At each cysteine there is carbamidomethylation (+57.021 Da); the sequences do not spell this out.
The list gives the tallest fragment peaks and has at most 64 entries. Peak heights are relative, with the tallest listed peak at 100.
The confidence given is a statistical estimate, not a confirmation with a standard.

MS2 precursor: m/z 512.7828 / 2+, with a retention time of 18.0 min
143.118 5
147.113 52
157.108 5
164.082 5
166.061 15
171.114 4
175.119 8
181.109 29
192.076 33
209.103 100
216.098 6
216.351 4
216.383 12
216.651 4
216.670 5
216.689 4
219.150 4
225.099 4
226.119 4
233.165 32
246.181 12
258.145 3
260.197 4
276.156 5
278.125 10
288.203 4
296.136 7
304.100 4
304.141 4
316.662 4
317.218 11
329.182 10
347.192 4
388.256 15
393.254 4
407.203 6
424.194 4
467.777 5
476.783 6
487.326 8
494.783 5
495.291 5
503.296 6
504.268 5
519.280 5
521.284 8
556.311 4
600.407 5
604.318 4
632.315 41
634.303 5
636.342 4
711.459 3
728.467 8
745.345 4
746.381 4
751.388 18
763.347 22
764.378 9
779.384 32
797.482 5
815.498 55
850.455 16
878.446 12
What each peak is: y1 +K (147.113); y2 +V (246.181); y3 +F (393.254); b3 +RYS (407.203); b5 +PQ (632.315); b5++ (316.662); b6 +F (779.384); b7 +V (878.446); y4-H2O (503.296); a5 (604.318); a6 (751.388); a7 (850.455); precursor-NH3++ (504.268)
Sequence: RYSPQFVK
Confidence: very strong
Elemental formula: C48H73N13O12 | Calculated monoisotopic mass: 1023.5502 Da | Intensity explained: 28% | Bonds covered: 4 of 7 | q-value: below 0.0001 | Source protein: Glycosyltransferase 8 domain-containing protein 1 (GLT8D1, Q5E9E7) | Species: Bos taurus | Order not fixed by the main ion series: R1-S3, P4-Q5
Likely interfering peptide: AHSQLVAGIK [z=2] - b2 (209.103); y2 (260.197); b3 (296.136); y3 (317.218); y4 (388.256); b4 (424.194); y5 (487.326); y6 (600.407); b6 (636.342); y7 (728.467); y8 (815.498)

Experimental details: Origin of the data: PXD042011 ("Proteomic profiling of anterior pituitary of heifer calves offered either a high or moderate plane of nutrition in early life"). The sample derives from Bos taurus. Recorded for this sample: material: anterior pituitary; time: 21 weeks of age. Peptides were generated by digestion with trypsin. The instrument in this experiment was Q Exactive HF; ions were fragmented by HCD.